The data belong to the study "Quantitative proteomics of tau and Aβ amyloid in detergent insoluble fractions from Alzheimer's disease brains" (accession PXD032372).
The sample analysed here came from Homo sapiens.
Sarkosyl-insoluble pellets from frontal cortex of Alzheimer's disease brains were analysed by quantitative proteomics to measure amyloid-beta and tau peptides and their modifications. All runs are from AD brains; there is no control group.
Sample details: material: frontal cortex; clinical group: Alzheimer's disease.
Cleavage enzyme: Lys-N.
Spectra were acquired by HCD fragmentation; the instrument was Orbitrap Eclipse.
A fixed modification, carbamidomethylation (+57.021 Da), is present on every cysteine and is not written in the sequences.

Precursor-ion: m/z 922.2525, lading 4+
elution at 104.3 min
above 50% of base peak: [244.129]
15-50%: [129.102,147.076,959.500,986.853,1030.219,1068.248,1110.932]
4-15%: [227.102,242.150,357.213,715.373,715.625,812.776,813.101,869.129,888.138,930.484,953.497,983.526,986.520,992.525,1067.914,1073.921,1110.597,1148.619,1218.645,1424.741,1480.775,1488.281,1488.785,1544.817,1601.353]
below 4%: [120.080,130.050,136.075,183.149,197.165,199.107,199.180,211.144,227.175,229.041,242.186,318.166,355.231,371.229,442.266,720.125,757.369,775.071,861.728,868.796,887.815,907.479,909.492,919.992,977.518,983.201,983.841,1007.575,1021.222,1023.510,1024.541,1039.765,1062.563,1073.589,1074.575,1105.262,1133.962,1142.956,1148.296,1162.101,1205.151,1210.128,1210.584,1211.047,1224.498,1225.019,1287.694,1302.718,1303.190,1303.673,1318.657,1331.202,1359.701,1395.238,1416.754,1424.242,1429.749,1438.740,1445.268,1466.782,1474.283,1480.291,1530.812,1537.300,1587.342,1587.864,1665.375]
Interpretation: KLEAAEDIAYQLSRSRNITYLPAGQSVLLQLPQ
Match confidence: 99%
Share of listed intensity explained: 62%
Bond coverage: 17 of 32
Source protein: Prohibitin 1 (PHB1, P35232)
Residues the ladder does not order: K1-L2, E6-D7, I8-Y20, P22-A23
Fragment matches: 147.076 y1; 244.129 y2; 357.213 y3; 1587.342 y28^2+; 242.186 b2; 371.229 b3; 442.266 b4; 757.369 b7; 1162.101 b20^2+; 775.071 b20^3+; 1218.645 b21^2+; 812.776 b21^3+; 868.796 b23^3+; 1331.202 b24^2+; 887.815 b24^3+; 1395.238 b25^2+; 930.484 b25^3+; 1438.740 b26^2+; 959.500 b26^3+; 1488.281 b27^2+; 992.525 b27^3+; 1544.817 b28^2+; 1030.219 b28^3+; 1601.353 b29^2+; 1067.914 b29^3+; 1665.375 b30^2+; 1110.597 b30^3+; 1148.296 b31^3+; 130.050 y1-NH3; 227.102 y2-NH3; 1007.575 y9-H2O; 907.479 b16-H2O^2+; 1210.128 b21-NH3^2+; 1429.749 b26-H2O^2+; 183.149 internal-LP-CO; 199.180 internal-LL-CO; 211.144 internal-LP; 227.175 internal-LL; 242.150 internal-QL; 355.231 internal-LLQ; 136.075 immonium Y; 869.129 b23^3+ 13C; 1068.248 b29^3+ 13C; 1110.932 b30^3+ 13C; 1488.785 b27^2+ 13C